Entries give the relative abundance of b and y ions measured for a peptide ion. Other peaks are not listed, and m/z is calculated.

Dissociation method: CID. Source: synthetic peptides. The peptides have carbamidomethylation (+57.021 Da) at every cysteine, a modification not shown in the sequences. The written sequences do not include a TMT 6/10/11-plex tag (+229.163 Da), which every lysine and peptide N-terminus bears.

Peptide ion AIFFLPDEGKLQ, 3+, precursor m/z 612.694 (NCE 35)
- mass=260.160;height=7 y2
- mass=402.245;height=9 y5++
- mass=459.758;height=3 y6++
- mass=508.285;height=88 y7++
- mass=561.360;height=5 b3
- mass=564.827;height=7 y8++
- mass=674.440;height=10 y4
- mass=708.428;height=17 b4
- mass=788.961;height=70 b10++
- mass=803.482;height=3 y5
- mass=821.512;height=70 b5
- mass=845.503;height=100 b11++
- mass=918.565;height=2 b6
- mass=1015.562;height=10 y7
- mass=1033.592;height=4 b7

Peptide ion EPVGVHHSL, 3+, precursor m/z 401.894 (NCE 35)
- mass=132.102;height=3 y1
- mass=219.134;height=14 y2
- mass=247.130;height=17 y4++
- mass=296.664;height=17 y5++
- mass=325.174;height=48 y6++
- mass=356.193;height=14 y3
- mass=359.213;height=55 b1
- mass=374.709;height=7 y7++
- mass=423.235;height=14 y8++
- mass=424.745;height=10 b6++
- mass=456.266;height=72 b2
- mass=493.252;height=100 y4
- mass=536.790;height=48 b8++
- mass=555.334;height=31 b3
- mass=592.320;height=7 y5
- mass=612.355;height=52 b4
- mass=649.342;height=72 y6
- mass=711.424;height=10 b5
- mass=848.483;height=7 b6

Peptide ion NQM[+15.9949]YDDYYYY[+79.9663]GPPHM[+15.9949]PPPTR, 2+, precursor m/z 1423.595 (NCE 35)
- mass=470.272;height=6 y4
- mass=472.272;height=16 b2
- mass=567.325;height=98 y5
- mass=619.307;height=7 b3
- mass=673.292;height=7 y11++
- mass=714.360;height=15 y6
- mass=754.823;height=7 y12++
- mass=782.370;height=11 b4
- mass=836.355;height=8 y13++
- mass=851.419;height=8 y7
- mass=897.397;height=79 b5
- mass=948.472;height=89 y8
- mass=1012.424;height=100 b6
- mass=1032.914;height=1 y16++
- mass=1045.525;height=68 y9
- mass=1066.919;height=5 b14++
- mass=1102.546;height=85 y10
- mass=1114.445;height=3 y17++
- mass=1140.436;height=4 b15++
- mass=1175.488;height=21 b7
- mass=1187.963;height=3 y18++
- mass=1237.489;height=3 b17++
- mass=1251.992;height=6 y19++
- mass=1286.015;height=2 b18++
- mass=1338.551;height=26 b8
- mass=1345.576;height=33 y11
- mass=1501.614;height=26 b9
- mass=1508.639;height=4 y12
- mass=1671.703;height=11 y13
- mass=1744.644;height=46 b10
- mass=1801.665;height=42 b11
- mass=1834.766;height=69 y14
- mass=1898.718;height=4 b12
- mass=1949.793;height=72 y15
- mass=1995.771;height=4 b13

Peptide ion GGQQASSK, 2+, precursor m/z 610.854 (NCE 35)
- mass=287.192;height=28 b1
- mass=311.192;height=2 y4++
- mass=344.213;height=39 b2
- mass=376.276;height=53 y1
- mass=439.251;height=3 y6++
- mass=463.308;height=50 y2
- mass=467.761;height=7 y7++
- mass=472.272;height=78 b3
- mass=550.340;height=100 y3
- mass=600.330;height=86 b4
- mass=621.377;height=92 y4
- mass=671.367;height=67 b5
- mass=749.435;height=58 y5
- mass=758.399;height=46 b6
- mass=845.431;height=19 b7
- mass=877.494;height=23 y6
- mass=934.516;height=36 y7

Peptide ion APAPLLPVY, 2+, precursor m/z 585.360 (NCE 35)
- mass=378.202;height=71 y3
- mass=469.297;height=4 b3
- mass=491.286;height=4 y4
- mass=566.350;height=2 b4
- mass=679.434;height=4 b5
- mass=701.423;height=3 y6
- mass=792.518;height=100 b6
- mass=988.639;height=2 b8

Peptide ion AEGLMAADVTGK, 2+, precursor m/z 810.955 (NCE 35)
- mass=301.207;height=10 b1
- mass=376.276;height=10 y1
- mass=430.250;height=27 b2
- mass=433.297;height=24 y2
- mass=487.271;height=24 b3
- mass=534.345;height=33 y3
- mass=600.355;height=43 b4
- mass=633.413;height=100 y4
- mass=731.396;height=53 b5
- mass=748.440;height=31 y5
- mass=802.433;height=42 b6
- mass=819.477;height=26 y6
- mass=873.470;height=23 b7
- mass=890.514;height=43 y7
- mass=988.497;height=92 b8
- mass=1021.555;height=39 y8
- mass=1087.566;height=20 b9
- mass=1134.639;height=7 y9
- mass=1188.613;height=10 b10
- mass=1191.661;height=33 y10
- mass=1245.635;height=5 b11
- mass=1320.703;height=14 y11

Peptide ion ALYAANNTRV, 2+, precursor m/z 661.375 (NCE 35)
- mass=301.207;height=37 b1
- mass=414.291;height=37 b2
- mass=489.278;height=5 y4
- mass=577.355;height=42 b3
- mass=603.321;height=100 y5
- mass=648.392;height=37 b4
- mass=674.358;height=16 y6
- mass=719.429;height=26 b5
- mass=745.395;height=37 y7
- mass=833.472;height=21 b6
- mass=908.458;height=58 y8
- mass=947.515;height=11 b7
- mass=1021.543;height=42 y9
- mass=1048.562;height=11 b8

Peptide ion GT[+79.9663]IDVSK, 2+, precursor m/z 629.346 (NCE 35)
- mass=287.192;height=3 b1
- mass=376.276;height=12 y1
- mass=463.308;height=13 y2
- mass=468.206;height=17 b2
- mass=562.376;height=37 y3
- mass=581.290;height=100 b3
- mass=677.403;height=21 y4
- mass=696.317;height=22 b4
- mass=790.487;height=60 y5
- mass=795.385;height=8 b5
- mass=882.417;height=2 b6

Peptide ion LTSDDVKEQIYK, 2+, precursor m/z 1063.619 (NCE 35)
- mass=343.254;height=7 b1
- mass=376.276;height=24 y1
- mass=444.302;height=6 b2
- mass=531.334;height=7 b3
- mass=539.339;height=35 y2
- mass=609.361;height=4 b7++
- mass=633.895;height=6 y6++
- mass=646.361;height=60 b4
- mass=652.423;height=14 y3
- mass=673.882;height=10 b8++
- mass=683.429;height=85 y7++
- mass=737.911;height=18 b9++
- mass=740.942;height=100 y8++
- mass=761.388;height=89 b5
- mass=780.482;height=36 y4
- mass=794.453;height=20 b10++
- mass=798.456;height=6 y9++
- mass=841.972;height=11 y10++
- mass=860.456;height=15 b6
- mass=875.985;height=17 b11++
- mass=892.496;height=35 y11++
- mass=909.524;height=21 y5
- mass=1217.714;height=23 b7
- mass=1266.782;height=24 y6
- mass=1346.757;height=29 b8
- mass=1365.851;height=73 y7
- mass=1474.815;height=20 b9
- mass=1480.878;height=61 y8
- mass=1587.899;height=28 b10
- mass=1595.905;height=7 y9
- mass=1682.937;height=12 y10
- mass=1750.963;height=22 b11
- mass=1783.984;height=13 y11

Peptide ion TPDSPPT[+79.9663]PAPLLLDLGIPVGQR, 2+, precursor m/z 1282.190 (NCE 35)
- mass=543.298;height=38 b3
- mass=556.320;height=14 y5
- mass=630.330;height=18 b4
- mass=669.404;height=2 y6
- mass=695.924;height=1 y13++
- mass=726.426;height=5 y7
- mass=727.382;height=3 b5
- mass=731.443;height=1 y14++
- mass=824.435;height=1 b6
- mass=839.510;height=44 y8
- mass=870.476;height=1 y16++
- mass=919.003;height=6 y17++
- mass=954.537;height=7 y9
- mass=967.529;height=6 y18++
- mass=1005.449;height=2 b7
- mass=1011.045;height=2 y19++
- mass=1067.621;height=11 y10
- mass=1068.559;height=7 y20++
- mass=1102.502;height=1 b8
- mass=1117.085;height=4 y21++
- mass=1173.539;height=6 b9
- mass=1180.705;height=5 y11
- mass=1293.789;height=1 y12
- mass=1383.676;height=1 b11
- mass=1390.842;height=18 y13
- mass=1461.879;height=2 y14
- mass=1496.760;height=1 b12
- mass=1558.932;height=100 y15
- mass=1609.844;height=2 b13
- mass=1724.871;height=9 b14
- mass=1739.946;height=5 y16
- mass=1836.998;height=10 y17
- mass=1837.955;height=4 b15
- mass=1934.051;height=4 y18

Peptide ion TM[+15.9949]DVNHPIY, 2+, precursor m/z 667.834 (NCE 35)
- mass=295.165;height=2 y2
- mass=392.218;height=34 y3
- mass=472.229;height=33 b6++
- mass=520.755;height=17 b7++
- mass=529.277;height=9 y4
- mass=577.297;height=100 b8++
- mass=593.280;height=19 b3
- mass=643.320;height=2 y5
- mass=692.349;height=4 b4
- mass=742.388;height=18 y6
- mass=806.392;height=15 b5
- mass=943.451;height=80 b6